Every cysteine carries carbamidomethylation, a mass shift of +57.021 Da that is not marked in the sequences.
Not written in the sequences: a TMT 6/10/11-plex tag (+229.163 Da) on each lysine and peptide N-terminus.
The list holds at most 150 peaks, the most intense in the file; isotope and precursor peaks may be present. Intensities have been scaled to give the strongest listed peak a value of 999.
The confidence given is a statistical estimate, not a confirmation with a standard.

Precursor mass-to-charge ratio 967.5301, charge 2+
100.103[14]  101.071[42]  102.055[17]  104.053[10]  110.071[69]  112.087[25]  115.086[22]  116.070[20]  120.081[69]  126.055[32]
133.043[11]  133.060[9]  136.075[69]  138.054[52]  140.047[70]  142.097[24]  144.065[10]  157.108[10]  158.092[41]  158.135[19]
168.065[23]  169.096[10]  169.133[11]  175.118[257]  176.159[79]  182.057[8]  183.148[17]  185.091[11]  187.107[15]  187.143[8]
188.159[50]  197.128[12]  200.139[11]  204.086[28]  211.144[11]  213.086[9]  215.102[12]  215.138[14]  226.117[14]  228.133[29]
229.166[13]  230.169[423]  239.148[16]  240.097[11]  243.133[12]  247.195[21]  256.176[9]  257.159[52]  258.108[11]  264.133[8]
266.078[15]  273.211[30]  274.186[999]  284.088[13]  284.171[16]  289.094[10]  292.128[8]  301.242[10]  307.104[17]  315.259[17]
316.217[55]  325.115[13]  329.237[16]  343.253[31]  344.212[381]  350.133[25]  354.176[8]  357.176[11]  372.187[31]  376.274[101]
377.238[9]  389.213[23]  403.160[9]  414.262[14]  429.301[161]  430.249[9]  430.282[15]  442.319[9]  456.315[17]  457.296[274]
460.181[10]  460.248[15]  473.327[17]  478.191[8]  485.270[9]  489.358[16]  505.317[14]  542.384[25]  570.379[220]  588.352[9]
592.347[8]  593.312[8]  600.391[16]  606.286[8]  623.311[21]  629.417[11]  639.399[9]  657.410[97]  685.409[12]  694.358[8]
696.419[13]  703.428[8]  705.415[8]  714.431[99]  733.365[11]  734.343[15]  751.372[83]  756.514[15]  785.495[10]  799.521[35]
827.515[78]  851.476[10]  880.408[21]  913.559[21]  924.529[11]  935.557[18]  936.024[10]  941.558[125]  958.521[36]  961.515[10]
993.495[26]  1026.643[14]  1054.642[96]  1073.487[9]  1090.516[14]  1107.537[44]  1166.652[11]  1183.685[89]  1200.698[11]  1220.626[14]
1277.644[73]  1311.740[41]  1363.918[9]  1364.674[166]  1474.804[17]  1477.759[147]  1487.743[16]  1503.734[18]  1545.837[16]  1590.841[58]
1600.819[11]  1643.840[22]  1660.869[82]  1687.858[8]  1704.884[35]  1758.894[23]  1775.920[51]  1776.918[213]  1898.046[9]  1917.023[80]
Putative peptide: NILSGLNLEQYADVR (0.99)
PTMs: only the fixed ones
Error: -0.8 ppm
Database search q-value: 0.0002
From protein: 3',5'-cyclic-nucleotide phosphodiesterase (NEMVEDRAFT_v1g117138, A7SGA1)
Protein's organism: Nematostella vectensis
Order not shown by the fragments: none
Identified fragments:
  274.19 y2
  230.17 intact tag
  344.21 b1
  457.30 b2
  175.12 y1
  570.38 b3
  1364.67 y12
  429.30 a2
  1477.76 y13
  941.56 b7
  714.43 b5
  657.41 b4
  1054.64 b8
  1183.69 b9
  751.37 y6
  1660.87 b13
  827.52 b6
  1277.64 y11
  136.08 imm Y
  1590.84 y14
  316.22 a1
  257.16 y2-17
  1107.54 y9
  101.07 imm Q
  1311.74 b10
  158.09 y1-17
  958.52 parent-18(2+)
  799.52 a6
  372.19 y3-17
  228.13 int. LN
  993.50 y8
  350.13 int. YAD
  542.38 a3
  112.09 imm R-17
  389.21 y3
  1643.84 b13-17
  913.56 a7
  623.31 y5
  880.41 y7
  1474.80 b11
  102.06 imm E
  1545.84 b12
  460.25 y4
  734.34 y6-17
  187.11 int. DV-28
  1090.52 y9-17
  1220.63 y10
  215.14 int. LE-28
  1026.64 a8
  696.42 b5-18
  215.10 int. DV
  243.13 int. LE
  1166.65 b9-17
  924.53 b7-17
  258.11 int. EQ
  200.14 int. LN-28
  240.10 int. EQ-18
  357.18 int. NLE
  629.42 a4
  733.37 y6-18
  157.11 y1-18
  639.40 b4-18
  256.18 y2-18
  292.13 int. QY
  478.19 int. QYAD
  264.13 int. QY-28
  606.29 y5-17

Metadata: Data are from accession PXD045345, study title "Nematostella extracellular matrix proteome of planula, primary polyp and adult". This sample is of Nematostella vectensis origin. Recorded for this sample: material: decellularized mesoglea (extracellular matrix). The sample was digested using trypsin. The instrument used was Q Exactive.